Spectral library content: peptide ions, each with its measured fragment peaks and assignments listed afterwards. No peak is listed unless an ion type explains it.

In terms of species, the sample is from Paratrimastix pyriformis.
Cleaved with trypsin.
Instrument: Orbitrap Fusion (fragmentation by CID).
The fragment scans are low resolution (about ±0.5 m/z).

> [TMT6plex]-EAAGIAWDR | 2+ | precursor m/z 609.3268
* 175.18   14% <y1>
* 273.20   7% <y2-NH3>
* 331.23   15% <a1>
* 359.29   31% <b1>
* 402.28   5% <a2>
* 430.29   19% <b2>
* 459.23   14% <y3-NH3>
* 473.32   4% <a3>
* 476.24   6% <y3>
* 501.33   22% <b3>
* 530.23   7% <y4-NH3>
* 547.21   11% <y4>
* 558.33   29% <b4>
* 600.43   29% <p-H2O++>
* 643.39   10% <y5-NH3 or a5>
* 660.38   5% <y5>
* 671.36   54% <b5>
* 717.39   19% <y6>
* 742.47   77% <b6>
* 788.45   22% <y7>
* 859.54   53% <y8>
* 900.67   4% <a7>
* 928.56   17% <b7>
* 1043.50   100% <b8>
* 1044.31   18% <b8 13C>
How sure: very strong

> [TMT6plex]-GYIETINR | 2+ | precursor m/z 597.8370
* 175.10   7% <y1>
* 272.14   10% <y2-NH3>
* 287.29   7% <b1>
* 422.21   8% <a2>
* 450.32   16% <b2>
* 486.30   3% <y4-NH3>
* 503.33   55% <y4>
* 504.20   4% <y4 13C>
* 563.23   20% <b3>
* 589.12   100% <p-H2O++>
* 632.33   10% <y5>
* 664.26   7% <a4>
* 692.33   67% <b4>
* 693.46   4% <b4 13C>
* 745.36   14% <y6>
* 775.35   10% <b5-H2O>
* 793.39   34% <b5>
* 794.58   4% <b5 13C>
* 878.50   4% <a6>
* 888.47   11% <b6-H2O>
* 906.48   25% <b6>
* 908.40   11% <y7>
How sure: very strong

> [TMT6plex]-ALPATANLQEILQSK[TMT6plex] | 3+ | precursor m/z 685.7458
* 376.34   49% <y1>
* 377.41   4% <y1 13C>
* 414.33   9% <b2>
* 434.76   4% <b7++>
* 463.29   50% <y2>
* 464.43   4% <y2 13C>
* 491.39   17% <b8++>
* 555.37   10% <b9++>
* 582.33   4% <b4>
* 591.42   40% <y3>
* 619.86   86% <b10++>
* 667.63   5% <b11-H2O++>
* 676.41   54% <b11++>
* 704.48   22% <y4>
* 733.07   65% <b12++>
* 754.36   5% <b6>
* 797.02   6% <b13++>
* 817.55   7% <y5>
* 831.58   12% <b14-H2O++>
* 840.57   100% <b14++>
* 868.53   9% <b7>
* 929.59   6% <y6-NH3>
* 946.74   5% <y6>
* 981.63   10% <b8>
How sure: very strong

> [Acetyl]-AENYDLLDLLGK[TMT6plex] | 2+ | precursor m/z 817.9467
* 376.32   19% <y1>
* 433.30   100% <y2>
* 434.14   9% <y2 13C>
* 520.11   4% <b4>
* 546.29   31% <y3>
* 635.23   10% <b5>
* 659.49   12% <y4>
* 748.37   19% <b6>
* 749.32   2% <b6 13C>
* 761.47   2% <y11++>
* 774.41   25% <y5>
* 809.00   11% <p-H2O++>
* 861.38   21% <b7>
* 887.59   8% <y6>
* 976.49   10% <b8>
* 1000.66   3% <y7>
* 1089.60   39% <b9>
* 1115.66   5% <y8>
* 1184.75   3% <b10-H2O>
* 1202.93   95% <b10>
* 1259.71   19% <b11>
* 1278.92   3% <y9>
How sure: very strong

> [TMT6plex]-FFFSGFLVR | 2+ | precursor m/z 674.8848
* 349.29   25% <a1>
* 524.33   38% <b2>
* 591.37   23% <y5>
* 665.76   79% <p-H2O++>
* 815.48   54% <b5>
* 962.47   88% <b6>
* 972.62   100% <y8>
* 1075.60   68% <b7>
* 1174.82   62% <b8>
How sure: very strong

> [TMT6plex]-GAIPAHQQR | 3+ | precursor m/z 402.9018
* 284.80   76% <y4++ or b4++>
* 287.18   8% <b1>
* 358.23   26% <b2>
* 368.74   100% <y6++>
* 388.92   41% <b6++>
* 397.23   70% <p-H2O+++>
* 431.19   51% <y3>
* 432.36   11% <y3 13C>
* 452.83   16% <b7++>
* 471.24   90% <b3>
* 472.23   20% <b3 13C>
* 568.29   43% <y4 or b4>
* 639.31   54% <y5>
* 640.33   11% <y5 13C>
How sure: very strong